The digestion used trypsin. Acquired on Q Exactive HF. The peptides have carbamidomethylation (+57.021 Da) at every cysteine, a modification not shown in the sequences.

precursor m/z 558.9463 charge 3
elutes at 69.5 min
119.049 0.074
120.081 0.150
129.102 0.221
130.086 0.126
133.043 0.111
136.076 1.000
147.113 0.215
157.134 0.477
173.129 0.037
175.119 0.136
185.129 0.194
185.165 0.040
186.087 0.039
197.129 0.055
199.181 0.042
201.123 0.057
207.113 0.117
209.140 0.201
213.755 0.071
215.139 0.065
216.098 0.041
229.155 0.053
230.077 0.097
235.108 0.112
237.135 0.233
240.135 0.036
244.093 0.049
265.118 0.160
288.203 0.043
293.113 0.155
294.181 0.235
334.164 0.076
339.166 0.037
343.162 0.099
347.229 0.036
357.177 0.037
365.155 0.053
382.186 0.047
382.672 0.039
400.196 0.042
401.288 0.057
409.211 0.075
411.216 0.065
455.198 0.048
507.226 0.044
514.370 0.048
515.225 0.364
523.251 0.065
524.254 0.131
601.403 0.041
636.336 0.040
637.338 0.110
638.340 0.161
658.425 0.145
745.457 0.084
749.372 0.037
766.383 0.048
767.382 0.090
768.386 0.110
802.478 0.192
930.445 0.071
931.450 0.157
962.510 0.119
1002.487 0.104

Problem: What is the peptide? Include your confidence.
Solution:
* HVYDPTCGSGSLLLR: 99%

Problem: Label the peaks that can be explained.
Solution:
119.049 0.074 unknown
120.081 0.150 unknown
129.102 0.221 unknown
130.086 0.126 unknown
133.043 0.111 imm(C(cam))
136.076 1.000 imm(Y)
147.113 0.215 unknown
157.134 0.477 unknown
173.129 0.037 unknown
175.119 0.136 y1
185.129 0.194 unknown
185.165 0.040 unknown
186.087 0.039 unknown
197.129 0.055 unknown
199.181 0.042 unknown
201.123 0.057 unknown
207.113 0.117 unknown
209.140 0.201 a2
213.755 0.071 unknown
215.139 0.065 unknown
216.098 0.041 unknown
229.155 0.053 unknown
230.077 0.097 unknown
235.108 0.112 unknown
237.135 0.233 b2
240.135 0.036 unknown
244.093 0.049 unknown
265.118 0.160 unknown
288.203 0.043 y2
293.113 0.155 unknown
294.181 0.235 unknown
334.164 0.076 unknown
339.166 0.037 unknown
343.162 0.099 unknown
347.229 0.036 unknown
357.177 0.037 unknown
365.155 0.053 unknown
382.186 0.047 b3-H2O
382.672 0.039 unknown
400.196 0.042 b3
401.288 0.057 y3
409.211 0.075 unknown
411.216 0.065 unknown
455.198 0.048 unknown
507.226 0.044 unknown
514.370 0.048 y4
515.225 0.364 b4
523.251 0.065 unknown
524.254 0.131 unknown
601.403 0.041 y5
636.336 0.040 unknown
637.338 0.110 unknown
638.340 0.161 unknown
658.425 0.145 y6
745.457 0.084 y7
749.372 0.037 unknown
766.383 0.048 unknown
767.382 0.090 unknown
768.386 0.110 unknown
802.478 0.192 y8
930.445 0.071 unknown
931.450 0.157 unknown
962.510 0.119 y9
1002.487 0.104 unknown

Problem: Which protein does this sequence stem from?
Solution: site-specific DNA-methyltransferase (adenine-specific) (DQU50_05650, A0A2W2NUY4), residues 287 to 301; the same sequence is also encoded elsewhere (other genes: 32).

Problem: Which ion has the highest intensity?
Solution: m/z 136.076 is labelled imm(Y), which refers to the immonium ion of tyrosine.

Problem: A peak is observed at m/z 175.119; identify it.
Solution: For m/z 175.119, the assignment is y1: the last residue (R), charge 1+.